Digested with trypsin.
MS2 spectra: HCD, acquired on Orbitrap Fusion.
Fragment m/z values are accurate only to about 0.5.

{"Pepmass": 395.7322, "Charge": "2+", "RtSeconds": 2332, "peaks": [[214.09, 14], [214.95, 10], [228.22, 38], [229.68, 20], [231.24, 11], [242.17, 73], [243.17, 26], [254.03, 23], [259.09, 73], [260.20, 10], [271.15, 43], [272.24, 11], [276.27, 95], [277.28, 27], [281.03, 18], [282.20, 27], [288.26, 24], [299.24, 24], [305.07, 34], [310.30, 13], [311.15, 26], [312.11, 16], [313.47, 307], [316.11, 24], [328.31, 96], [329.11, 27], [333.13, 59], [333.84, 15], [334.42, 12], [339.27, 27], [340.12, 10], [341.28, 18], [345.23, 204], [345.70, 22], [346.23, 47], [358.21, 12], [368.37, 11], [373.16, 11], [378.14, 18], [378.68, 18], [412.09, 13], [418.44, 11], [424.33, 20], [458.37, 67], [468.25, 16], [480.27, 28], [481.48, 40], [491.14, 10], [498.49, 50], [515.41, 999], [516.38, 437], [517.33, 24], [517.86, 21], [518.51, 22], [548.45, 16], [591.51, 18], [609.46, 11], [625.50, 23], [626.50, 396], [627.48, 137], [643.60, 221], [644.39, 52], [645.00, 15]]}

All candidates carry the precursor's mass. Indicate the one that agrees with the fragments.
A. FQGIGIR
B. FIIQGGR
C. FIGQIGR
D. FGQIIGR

Option A.

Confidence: 95%
Annotation: b2-NH3 259.09, b2 276.27, y2 288.26, b3-NH3 316.11, y3-NH3 328.31, b3 333.13, y3 345.23, y4 458.37, y5 515.41, y5 M+1 516.38, y6 643.60